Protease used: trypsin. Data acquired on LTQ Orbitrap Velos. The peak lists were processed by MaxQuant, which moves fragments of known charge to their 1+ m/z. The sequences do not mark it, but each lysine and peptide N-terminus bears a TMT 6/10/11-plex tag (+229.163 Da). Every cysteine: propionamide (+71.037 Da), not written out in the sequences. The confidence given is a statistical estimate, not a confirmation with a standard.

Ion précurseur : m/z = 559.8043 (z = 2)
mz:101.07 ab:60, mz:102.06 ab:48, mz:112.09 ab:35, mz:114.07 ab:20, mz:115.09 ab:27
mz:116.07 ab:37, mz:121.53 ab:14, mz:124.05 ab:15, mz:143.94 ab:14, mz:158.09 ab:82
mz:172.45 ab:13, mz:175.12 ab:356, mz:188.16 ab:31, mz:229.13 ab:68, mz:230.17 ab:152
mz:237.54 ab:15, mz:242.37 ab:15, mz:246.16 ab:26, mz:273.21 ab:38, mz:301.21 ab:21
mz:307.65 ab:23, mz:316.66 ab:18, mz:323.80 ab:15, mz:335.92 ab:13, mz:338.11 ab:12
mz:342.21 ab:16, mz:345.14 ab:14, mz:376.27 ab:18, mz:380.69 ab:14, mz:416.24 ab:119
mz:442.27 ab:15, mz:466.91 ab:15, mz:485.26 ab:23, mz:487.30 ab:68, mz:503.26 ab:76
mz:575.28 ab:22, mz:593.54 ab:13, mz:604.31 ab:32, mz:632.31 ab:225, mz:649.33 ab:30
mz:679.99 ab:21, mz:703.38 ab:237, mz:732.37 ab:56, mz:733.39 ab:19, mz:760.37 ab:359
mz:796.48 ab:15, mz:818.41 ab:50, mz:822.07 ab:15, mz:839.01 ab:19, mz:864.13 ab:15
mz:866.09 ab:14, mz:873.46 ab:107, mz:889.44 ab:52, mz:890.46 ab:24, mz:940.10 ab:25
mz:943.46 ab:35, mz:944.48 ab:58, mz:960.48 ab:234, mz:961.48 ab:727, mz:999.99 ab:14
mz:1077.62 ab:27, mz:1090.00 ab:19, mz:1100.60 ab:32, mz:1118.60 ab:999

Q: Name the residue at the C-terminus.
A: The residue is arginine (R).

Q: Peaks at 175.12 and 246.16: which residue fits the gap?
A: Subtraction gives 71.04, which matches the residue mass of alanine (A) (71.04).

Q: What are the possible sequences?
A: ADSEQLAR, probability 99%

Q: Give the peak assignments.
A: y1 +R (175.12), y2 +A (246.16), y4 +QL (487.30), y6 +SE (703.38), y7 +D (818.41), b1 +A (301.21), b2 +D (416.24), b3 +S (503.26), b4 +E (632.31), b5 +Q (760.37), b6 +L (873.46), y1-NH3 (158.09), y2-NH3 (229.13), y3-NH3 (342.21), b3-H2O (485.26), a1 (273.21), a5 (732.37), precursor (1118.60), immonium Q (101.07), immonium E (102.06), immonium R-NH3 (112.09), cleaved tag (230.17)

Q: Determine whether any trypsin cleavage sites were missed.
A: No missed sites.

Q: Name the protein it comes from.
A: Rho-associated protein kinase 2 (Rock2, P70336), residues 922 to 929.

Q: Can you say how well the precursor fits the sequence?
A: Expected m/z 559.8038; deviation +0.9 ppm.